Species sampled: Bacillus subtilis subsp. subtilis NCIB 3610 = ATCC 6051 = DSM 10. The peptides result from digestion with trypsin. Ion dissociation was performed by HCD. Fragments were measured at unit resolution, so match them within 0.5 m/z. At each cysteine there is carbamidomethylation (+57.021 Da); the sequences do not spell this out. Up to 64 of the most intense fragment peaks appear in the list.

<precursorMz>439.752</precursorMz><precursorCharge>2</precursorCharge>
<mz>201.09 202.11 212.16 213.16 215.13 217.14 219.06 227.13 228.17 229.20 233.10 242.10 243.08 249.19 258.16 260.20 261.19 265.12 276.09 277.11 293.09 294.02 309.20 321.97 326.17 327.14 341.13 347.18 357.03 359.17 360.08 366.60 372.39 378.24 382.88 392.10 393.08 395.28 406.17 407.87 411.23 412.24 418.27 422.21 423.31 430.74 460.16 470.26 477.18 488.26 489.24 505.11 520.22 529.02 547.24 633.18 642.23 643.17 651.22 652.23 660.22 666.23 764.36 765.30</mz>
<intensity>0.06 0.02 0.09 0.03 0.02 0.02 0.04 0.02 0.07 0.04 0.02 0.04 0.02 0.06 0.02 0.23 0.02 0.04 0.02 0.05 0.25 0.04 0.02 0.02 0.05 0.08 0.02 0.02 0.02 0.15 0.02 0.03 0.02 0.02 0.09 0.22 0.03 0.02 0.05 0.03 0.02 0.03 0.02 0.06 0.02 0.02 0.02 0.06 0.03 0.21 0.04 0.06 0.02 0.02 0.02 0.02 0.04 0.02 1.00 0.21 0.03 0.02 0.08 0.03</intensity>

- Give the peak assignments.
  {"y2+ +LK": 260.20, "y3+ +V": 359.17, "y4+ +E": 488.26, "y5+ +Y": 651.22, "y6+ +I": 764.36, "y6++": 382.88, "b3+ +GGI": 228.17, "b5+ +YE": 520.22, "y2-H2O+": 242.10, "y4-H2O+": 470.26, "y3+ iso1": 360.08, "y4+ iso1": 489.24, "y5+ iso1": 652.23, "y6+ iso1": 765.30}

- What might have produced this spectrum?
  GGIYEVLK - near certain, 99%